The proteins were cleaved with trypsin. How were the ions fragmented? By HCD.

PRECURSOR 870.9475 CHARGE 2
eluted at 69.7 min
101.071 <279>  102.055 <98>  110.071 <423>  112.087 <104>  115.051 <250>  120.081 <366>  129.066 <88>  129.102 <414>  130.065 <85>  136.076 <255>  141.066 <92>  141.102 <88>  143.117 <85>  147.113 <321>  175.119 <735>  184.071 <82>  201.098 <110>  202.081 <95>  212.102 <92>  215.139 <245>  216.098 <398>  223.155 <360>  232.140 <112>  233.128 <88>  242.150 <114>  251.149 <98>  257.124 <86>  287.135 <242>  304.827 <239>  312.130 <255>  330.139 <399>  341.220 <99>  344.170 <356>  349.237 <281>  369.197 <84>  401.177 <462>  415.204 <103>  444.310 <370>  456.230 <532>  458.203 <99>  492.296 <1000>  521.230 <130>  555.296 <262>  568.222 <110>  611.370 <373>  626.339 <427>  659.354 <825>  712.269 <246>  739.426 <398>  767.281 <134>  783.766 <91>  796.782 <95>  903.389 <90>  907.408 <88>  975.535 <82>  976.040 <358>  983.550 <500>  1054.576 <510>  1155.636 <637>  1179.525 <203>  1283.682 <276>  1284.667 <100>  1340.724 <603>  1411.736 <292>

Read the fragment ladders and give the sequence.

The 2+ precursor at m/z 870.9475 corresponds to a neutral mass of 1739.880 Da.

y ladder from the C-terminus, baseline water + proton = 19.018:
y1 175.119: +156.101 = R
y2 232.140: +57.021 = G
y3 369.197: +137.057 = H
y4 456.230: +87.033 = S
y5 555.296: +99.066 = V
y6 626.339: +71.043 = A
y7 739.426: +113.087 = L/I
y9 983.550: +244.124 = a gap that may be F + P, or L/I + M (this step gives no order)
y10 1054.576: +71.026 = A
y11 1155.636: +101.060 = T
y12 1283.682: +128.046 = Q
y? 1411.736: +128.054 = a gap that may be Q, or A + G (this step gives no order)
Interval from the last y ion to the full peptide (MH+): 329.15 = unidentified residues

b ions: N-terminus first, starting mass one proton (1.007):
b? 115.051: +114.044 = a gap consistent with N, or G + G
b? 202.081: +87.030 = S
b? 330.139: +128.058 = Q
b? 401.177: +71.038 = A
b? 458.203: +57.026 = G

These singly charged ions give only part of the sequence: [gap 114.044]SQAGQTA[gap 244.124]LAVSHGR. L = Leu or Ile.

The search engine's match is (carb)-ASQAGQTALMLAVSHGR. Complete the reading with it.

Gap 114.044 -> (carb)-A (114.043)
Gap 244.124 -> LM (244.125)
Peptide mass: 1739.874 Da (calculated).

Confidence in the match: near certain, 99%
Peak identities:
  101.07 imm. Q
  110.07 imm. H
  112.09 imm. R-NH3
  115.05 b1
  129.07 internal AG
  175.12 y1
  184.07 b2-H2O
  202.08 b2
  216.10 internal SQ
  232.14 y2
  257.12 internal QAG
  287.14 internal SQA
  312.13 b3-H2O
  330.14 b3
  369.20 y3
  401.18 b4
  456.23 y4
  458.20 b5
  555.30 y5
  626.34 y6
  739.43 y7
  983.55 y9
  1054.58 y10
  1155.64 y11
  1283.68 y12
  1340.72 y13
  1411.74 y14